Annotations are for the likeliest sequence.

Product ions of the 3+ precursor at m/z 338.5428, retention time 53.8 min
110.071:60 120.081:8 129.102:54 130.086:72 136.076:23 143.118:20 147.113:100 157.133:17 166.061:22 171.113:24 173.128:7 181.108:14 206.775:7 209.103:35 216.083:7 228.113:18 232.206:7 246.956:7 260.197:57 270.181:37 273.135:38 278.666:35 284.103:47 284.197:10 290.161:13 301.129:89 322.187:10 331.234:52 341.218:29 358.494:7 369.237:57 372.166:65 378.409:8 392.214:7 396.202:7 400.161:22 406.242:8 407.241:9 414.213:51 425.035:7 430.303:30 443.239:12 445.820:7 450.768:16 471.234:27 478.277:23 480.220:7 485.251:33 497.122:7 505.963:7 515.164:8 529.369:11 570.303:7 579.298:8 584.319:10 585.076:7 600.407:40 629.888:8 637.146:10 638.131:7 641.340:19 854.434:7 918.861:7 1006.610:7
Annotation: 147.113: y1 +K, 260.197: y2 +L, 331.234: y3 +A, 430.303: y4 +V, 529.369: y5 +V, 600.407: y6 +A, 369.237: y7++ +H, 450.768: y8++ +Y, 414.213: b3 +LYH, 485.251: b4 +A, 584.319: b5 +V, 129.102: y1-H2O, 130.086: y1-NH3, 396.202: b3-H2O, 143.118: internal AV-CO, 171.113: internal AV, 181.108: internal HA-CO, 209.103: internal HA, 270.181: internal AVV, 273.135: internal YH-CO, 284.197: internal VAL, 301.129: internal YH, 341.218: internal AVVA, 372.166: internal YHA, 407.241: internal HAVV, 471.234: internal YHAV, 110.071: imm(H), 136.076: imm(Y)
Peptide matches:
- LYHAVVALK 99%
Molecular formula: C49H80N12O11 | Theoretical neutral mass: 1012.6070 Da | Mass error: -0.4 ppm | Bond coverage: 8 of 8 | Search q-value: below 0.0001 | Source protein: GST N-terminal domain-containing protein (CHLRE_10g456750v5, A8I0K9) | Location: 163-171 | Precursor neutral mass: 1012.607 Da | Order taken from the database: none

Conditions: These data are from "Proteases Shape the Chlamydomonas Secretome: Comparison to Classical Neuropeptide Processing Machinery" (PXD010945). Sample source (organism): Chlamydomonas reinhardtii. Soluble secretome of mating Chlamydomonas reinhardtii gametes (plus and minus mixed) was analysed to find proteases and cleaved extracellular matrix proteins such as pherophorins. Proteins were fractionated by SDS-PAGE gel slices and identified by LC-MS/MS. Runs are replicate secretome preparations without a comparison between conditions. Sample details: material: soluble secretome of mating gametes; extract: SDS-PAGE gel slice, tryptic digest. Digestion of the proteins employed trypsin. MS instrument: Orbitrap Fusion.